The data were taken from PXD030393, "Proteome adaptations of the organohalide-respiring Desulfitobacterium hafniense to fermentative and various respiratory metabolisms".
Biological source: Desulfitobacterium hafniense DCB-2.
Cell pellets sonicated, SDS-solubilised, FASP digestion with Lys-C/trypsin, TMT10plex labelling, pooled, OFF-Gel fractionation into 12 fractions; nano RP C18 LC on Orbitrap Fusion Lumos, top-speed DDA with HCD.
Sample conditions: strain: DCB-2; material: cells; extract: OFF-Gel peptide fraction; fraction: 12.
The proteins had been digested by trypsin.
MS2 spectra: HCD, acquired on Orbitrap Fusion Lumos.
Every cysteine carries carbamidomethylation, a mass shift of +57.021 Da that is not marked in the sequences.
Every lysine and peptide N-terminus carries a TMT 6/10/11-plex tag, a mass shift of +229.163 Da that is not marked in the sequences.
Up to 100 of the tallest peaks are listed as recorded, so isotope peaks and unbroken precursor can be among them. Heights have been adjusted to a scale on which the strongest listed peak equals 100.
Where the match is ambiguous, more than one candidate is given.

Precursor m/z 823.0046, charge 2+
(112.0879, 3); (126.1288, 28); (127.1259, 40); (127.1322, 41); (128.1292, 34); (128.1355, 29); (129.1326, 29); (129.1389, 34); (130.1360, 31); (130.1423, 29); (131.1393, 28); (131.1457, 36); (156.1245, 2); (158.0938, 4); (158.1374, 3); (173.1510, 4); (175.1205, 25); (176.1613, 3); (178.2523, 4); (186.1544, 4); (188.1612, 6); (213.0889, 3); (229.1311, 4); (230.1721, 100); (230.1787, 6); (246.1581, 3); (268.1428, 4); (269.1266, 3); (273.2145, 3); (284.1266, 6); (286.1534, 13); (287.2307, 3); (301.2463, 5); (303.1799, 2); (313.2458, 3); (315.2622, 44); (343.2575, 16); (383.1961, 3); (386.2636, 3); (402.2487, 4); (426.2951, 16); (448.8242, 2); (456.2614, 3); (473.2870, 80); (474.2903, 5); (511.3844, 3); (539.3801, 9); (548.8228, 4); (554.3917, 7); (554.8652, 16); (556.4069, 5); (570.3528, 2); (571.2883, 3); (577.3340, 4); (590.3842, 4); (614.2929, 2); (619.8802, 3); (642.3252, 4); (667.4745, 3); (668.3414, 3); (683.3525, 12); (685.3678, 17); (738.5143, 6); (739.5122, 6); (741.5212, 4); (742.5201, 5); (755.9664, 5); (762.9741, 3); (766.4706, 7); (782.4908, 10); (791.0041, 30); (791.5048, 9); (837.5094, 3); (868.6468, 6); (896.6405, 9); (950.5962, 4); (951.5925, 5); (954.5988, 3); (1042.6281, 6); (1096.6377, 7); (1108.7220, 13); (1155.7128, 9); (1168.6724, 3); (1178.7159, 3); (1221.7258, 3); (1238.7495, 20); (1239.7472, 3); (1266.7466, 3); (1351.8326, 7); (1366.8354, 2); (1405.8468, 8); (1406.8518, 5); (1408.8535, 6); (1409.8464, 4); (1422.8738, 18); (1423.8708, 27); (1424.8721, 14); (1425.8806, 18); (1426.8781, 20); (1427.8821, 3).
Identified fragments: 175.1205 (y1 +R); 303.1799 (y2 +Q); 402.2487 (y3 +V); 473.2870 (y4 +A); 685.3678 (y6 +PD); 1042.6281 (y7 +K); 1155.7128 (y8 +L); 343.2575 (b1 +I); 158.0938 (y1-NH3); 286.1534 (y2-NH3); 456.2614 (y4-NH3); 571.2883 (y5-NH3); 668.3414 (y6-NH3); 1238.7495 (y9-CH4SO); 426.2951 (b2-CH4SO); 539.3801 (b3-CH4SO); 896.6405 (b4-CH4SO); 1108.7220 (b6-CH4SO); 315.2622 (a1); 791.0041 (p-CH4SO^2); 284.1266 (internal PDA); 383.1961 (internal PDAV); 570.3528 (internal KPD); 112.0879 (R-NH3 immonium); 230.1721 (intact tag); 126.1288 (reporter ion); 127.1259 (reporter ion); 127.1322 (reporter ion); 128.1292 (reporter ion); 128.1355 (reporter ion); 129.1326 (reporter ion); 129.1389 (reporter ion); 130.1360 (reporter ion); 130.1423 (reporter ion); 131.1393 (reporter ion); 131.1457 (reporter ion); 474.2903 (y4 M+1); 791.5048 (p-CH4SO^2 M+1); 1239.7472 (y9-CH4SO M+1)
What it could be:
1) IM(ox)LKPDAVQR (99%)
PTMs: oxidation on M2
Mass error: +9.0 ppm
From protein: Nucleoside diphosphate kinase (ndk, B8FZD1)
Protein's organism: Desulfitobacterium hafniense
Residues the ladder does not order: P5-D6